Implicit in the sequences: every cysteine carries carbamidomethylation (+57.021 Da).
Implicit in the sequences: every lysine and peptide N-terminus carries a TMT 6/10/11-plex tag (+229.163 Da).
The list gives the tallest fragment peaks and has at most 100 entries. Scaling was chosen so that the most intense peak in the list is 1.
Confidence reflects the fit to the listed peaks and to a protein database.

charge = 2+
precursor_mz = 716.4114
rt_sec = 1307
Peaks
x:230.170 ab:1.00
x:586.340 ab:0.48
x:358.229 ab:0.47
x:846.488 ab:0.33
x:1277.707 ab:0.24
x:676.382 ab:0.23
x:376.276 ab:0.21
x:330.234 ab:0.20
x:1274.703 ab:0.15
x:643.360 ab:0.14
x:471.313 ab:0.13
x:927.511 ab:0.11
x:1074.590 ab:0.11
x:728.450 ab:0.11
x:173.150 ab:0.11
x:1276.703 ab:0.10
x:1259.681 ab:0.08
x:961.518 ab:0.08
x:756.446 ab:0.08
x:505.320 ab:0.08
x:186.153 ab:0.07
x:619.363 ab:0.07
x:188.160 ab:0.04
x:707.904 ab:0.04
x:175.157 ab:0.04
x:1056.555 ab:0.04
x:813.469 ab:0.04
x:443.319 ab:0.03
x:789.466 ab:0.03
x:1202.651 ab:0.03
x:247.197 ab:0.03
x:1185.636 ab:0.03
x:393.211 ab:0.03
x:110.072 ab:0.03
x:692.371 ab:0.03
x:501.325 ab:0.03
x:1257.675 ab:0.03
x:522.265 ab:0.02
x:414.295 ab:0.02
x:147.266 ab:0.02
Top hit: QLDGLGNEK 99%
Modifications: only the fixed ones
Theoretical neutral mass: 1430.8135 Da
Cleavages seen: 8 of 8
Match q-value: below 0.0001
Observed mass: 1430.808 Da
Stretches of unproven order: none
Fragment assignments: 376.28 -> y1+; 505.32 -> y2+; 619.36 -> y3+; 676.38 -> y4+; 789.47 -> y5+; 846.49 -> y6+; 961.52 -> y7+; 1074.59 -> y8+; 358.23 -> b1+; 471.31 -> b2+; 586.34 -> b3+; 643.36 -> b4+; 756.45 -> b5+; 813.47 -> b6+; 927.51 -> b7+; 1056.56 -> b8+; 330.23 -> a1+; 443.32 -> a2+; 728.45 -> a5+; 707.90 -> precursor-NH3++; 230.17 -> cleaved tag

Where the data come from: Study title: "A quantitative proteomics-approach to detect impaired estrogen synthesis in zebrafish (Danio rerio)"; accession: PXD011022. Organism: Danio rerio. Recorded for this sample: material: testis; time: 21 days exposure. The protein sample was treated with trypsin for digestion. MS/MS acquired on Q Exactive.